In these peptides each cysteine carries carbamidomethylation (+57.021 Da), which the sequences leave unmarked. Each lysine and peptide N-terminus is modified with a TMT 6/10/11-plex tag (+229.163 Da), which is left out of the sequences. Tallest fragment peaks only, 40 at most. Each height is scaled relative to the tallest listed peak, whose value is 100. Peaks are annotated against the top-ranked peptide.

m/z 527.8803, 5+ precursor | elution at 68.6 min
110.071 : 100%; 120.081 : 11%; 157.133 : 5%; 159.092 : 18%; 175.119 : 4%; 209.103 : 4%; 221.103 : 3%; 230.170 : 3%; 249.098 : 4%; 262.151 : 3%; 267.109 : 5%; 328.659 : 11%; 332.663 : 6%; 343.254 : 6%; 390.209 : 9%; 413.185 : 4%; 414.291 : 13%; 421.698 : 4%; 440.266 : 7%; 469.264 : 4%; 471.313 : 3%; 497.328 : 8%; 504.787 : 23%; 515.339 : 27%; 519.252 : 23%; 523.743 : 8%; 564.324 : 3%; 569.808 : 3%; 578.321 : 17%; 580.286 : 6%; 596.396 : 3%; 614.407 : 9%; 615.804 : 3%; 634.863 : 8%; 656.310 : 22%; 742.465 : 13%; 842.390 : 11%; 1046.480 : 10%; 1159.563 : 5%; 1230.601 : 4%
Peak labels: 175.119 -> y1 | 262.151 -> y2 | 390.209 -> y3 | 519.252 -> y4 | 656.310 -> y5 | 328.659 -> y5^2 | 842.390 -> y6 | 421.698 -> y6^2 | 1046.480 -> y8 | 523.743 -> y8^2 | 1159.563 -> y9 | 580.286 -> y9^2 | 1230.601 -> y10 | 615.804 -> y10^2 | 343.254 -> b1 | 414.291 -> b2 | 515.339 -> b3 | 614.407 -> b4 | 742.465 -> b5 | 440.266 -> b6^2 | 504.787 -> b7^2 | 578.321 -> b8^2 | 634.863 -> b9^2 | 469.264 -> b10^3 | 413.185 -> y6-NH3^2 | 497.328 -> b3-H2O | 596.396 -> b4-H2O | 569.808 -> b8-NH3^2 | 209.103 -> int. HA | 249.098 -> int. HE-H2O | 267.109 -> int. HE | 110.071 -> immonium H | 120.081 -> immonium F | 159.092 -> immonium W | 230.170 -> tag ion
Suggested sequence: IATVQHEFLHALGFWHEQSR, firm
Mods: only the fixed ones; Chemical formula: C119[13C]4H180N33[15N]O31; Backbone bonds with an ion: 18 of 19; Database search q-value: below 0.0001; Measured neutral mass: 2634.365 Da; Order taken from the database: G13-F14

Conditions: This one is from Mus musculus. The sample: strain: C57BL/6N; sex: male and female mixed in TMT set. Enzyme: trypsin. Instrument: Orbitrap Exploris 240 (fragmentation by HCD).